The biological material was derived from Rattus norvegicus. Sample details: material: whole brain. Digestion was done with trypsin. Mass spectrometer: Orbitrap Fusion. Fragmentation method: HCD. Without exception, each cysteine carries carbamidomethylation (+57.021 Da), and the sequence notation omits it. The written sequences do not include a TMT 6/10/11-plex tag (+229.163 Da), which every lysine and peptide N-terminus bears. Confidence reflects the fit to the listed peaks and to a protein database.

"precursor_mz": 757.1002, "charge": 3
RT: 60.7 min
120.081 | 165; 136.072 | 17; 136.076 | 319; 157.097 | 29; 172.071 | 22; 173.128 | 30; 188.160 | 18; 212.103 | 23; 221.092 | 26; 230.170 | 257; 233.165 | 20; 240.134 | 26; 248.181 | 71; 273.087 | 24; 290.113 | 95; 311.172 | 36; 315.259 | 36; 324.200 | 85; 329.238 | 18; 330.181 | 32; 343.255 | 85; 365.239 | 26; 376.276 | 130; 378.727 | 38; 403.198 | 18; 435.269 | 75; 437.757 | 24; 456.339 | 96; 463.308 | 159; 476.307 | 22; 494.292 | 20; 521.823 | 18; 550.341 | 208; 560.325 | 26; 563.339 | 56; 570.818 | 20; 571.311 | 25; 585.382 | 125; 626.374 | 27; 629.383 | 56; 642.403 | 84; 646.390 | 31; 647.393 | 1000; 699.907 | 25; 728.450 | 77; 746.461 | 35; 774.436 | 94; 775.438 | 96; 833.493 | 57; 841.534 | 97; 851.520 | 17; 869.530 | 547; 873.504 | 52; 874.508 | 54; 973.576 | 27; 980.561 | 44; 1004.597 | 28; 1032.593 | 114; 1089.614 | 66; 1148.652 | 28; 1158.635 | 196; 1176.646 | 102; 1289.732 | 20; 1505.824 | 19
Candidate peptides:
* LLEGNLYGSLFSVPSSK (almost certain, 99%)
PTMs: only the fixed ones
Molecular formula: C99[13C]8H171N21[15N]2O30
Calculated monoisotopic mass: 2268.2771 Da
Mass error: +0.7 ppm
Share of listed intensity explained: 78%
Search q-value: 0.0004
Protein match: Glutamate receptor ionotropic, NMDA 2A (Grin2a, Q00959)
Taxon: Rattus norvegicus
Measured neutral mass: 2268.279 Da
Assignments:
120.081 | 165 [imm. F]; 136.072 | 17 [unassigned]; 136.076 | 319 [imm. Y]; 157.097 | 29 [unassigned]; 172.071 | 22 [int. GN]; 173.128 | 30 [unassigned]; 188.160 | 18 [unassigned]; 212.103 | 23 [unassigned]; 221.092 | 26 [int. YG]; 230.170 | 257 [whole tag]; 233.165 | 20 [unassigned]; 240.134 | 26 [unassigned]; 248.181 | 71 [unassigned]; 273.087 | 24 [unassigned]; 290.113 | 95 [unassigned]; 311.172 | 36 [unassigned]; 315.259 | 36 [a1]; 324.200 | 85 [y4(2+)]; 329.238 | 18 [unassigned]; 330.181 | 32 [unassigned]; 343.255 | 85 [b1]; 365.239 | 26 [unassigned]; 376.276 | 130 [y1]; 378.727 | 38 [unassigned]; 403.198 | 18 [unassigned]; 435.269 | 75 [unassigned]; 437.757 | 24 [unassigned]; 456.339 | 96 [b2]; 463.308 | 159 [y2]; 476.307 | 22 [unassigned]; 494.292 | 20 [unassigned]; 521.823 | 18 [unassigned]; 550.341 | 208 [y3]; 560.325 | 26 [unassigned]; 563.339 | 56 [unassigned]; 570.818 | 20 [unassigned]; 571.311 | 25 [unassigned]; 585.382 | 125 [b3]; 626.374 | 27 [unassigned]; 629.383 | 56 [y4-H2O]; 642.403 | 84 [b4]; 646.390 | 31 [unassigned]; 647.393 | 1000 [y4]; 699.907 | 25 [unassigned]; 728.450 | 77 [y5-H2O]; 746.461 | 35 [y5]; 774.436 | 94 [unassigned]; 775.438 | 96 [unassigned]; 833.493 | 57 [y6]; 841.534 | 97 [a6]; 851.520 | 17 [b6-H2O]; 869.530 | 547 [b6]; 873.504 | 52 [unassigned]; 874.508 | 54 [unassigned]; 973.576 | 27 [unassigned]; 980.561 | 44 [y7]; 1004.597 | 28 [a7]; 1032.593 | 114 [b7]; 1089.614 | 66 [b8]; 1148.652 | 28 [a9]; 1158.635 | 196 [b9-H2O]; 1176.646 | 102 [b9]; 1289.732 | 20 [b10]; 1505.824 | 19 [b12-H2O]